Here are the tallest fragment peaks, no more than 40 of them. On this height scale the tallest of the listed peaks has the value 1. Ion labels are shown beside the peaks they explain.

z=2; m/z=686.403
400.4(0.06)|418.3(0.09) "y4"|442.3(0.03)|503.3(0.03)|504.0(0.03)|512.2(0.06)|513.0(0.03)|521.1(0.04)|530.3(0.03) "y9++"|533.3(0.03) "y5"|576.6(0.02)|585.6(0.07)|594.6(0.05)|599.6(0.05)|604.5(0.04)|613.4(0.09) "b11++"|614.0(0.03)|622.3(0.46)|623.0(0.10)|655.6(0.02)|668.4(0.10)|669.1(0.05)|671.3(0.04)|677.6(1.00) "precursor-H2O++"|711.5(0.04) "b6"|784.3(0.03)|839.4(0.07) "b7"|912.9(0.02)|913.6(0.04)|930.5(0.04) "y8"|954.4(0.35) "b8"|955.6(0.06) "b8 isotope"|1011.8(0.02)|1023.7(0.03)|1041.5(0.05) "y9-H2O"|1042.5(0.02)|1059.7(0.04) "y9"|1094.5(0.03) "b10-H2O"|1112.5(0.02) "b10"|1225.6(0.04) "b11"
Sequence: AIQELRKDGTLK
How sure: near certain, 99%
Modified residues: none
Chemical formula: C59H106N18O19
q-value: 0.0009
Protein: Cystine ABC transporter, substrate binding protein (lp_3209, F9UTB5)
Location: 242-253
Precursor neutral mass: 1370.791 Da
Order taken from the database: A1-Q3, L5-R6, G9-T10

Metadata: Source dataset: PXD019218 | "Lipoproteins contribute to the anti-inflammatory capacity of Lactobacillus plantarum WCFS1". The sample is from Lactiplantibacillus plantarum WCFS1. Experimental condition: strain: WCFS1; material: culture supernatant proteins; medium: chemically defined medium; extract: TCA precipitation, SDS-PAGE gel slices; genotype: lgt deletion mutant; fraction: gel slice 5. The peptides come from proteins digested with trypsin. MS/MS on LTQ Orbitrap, fragmentation by CID. Fragment m/z values are accurate only to about 0.5.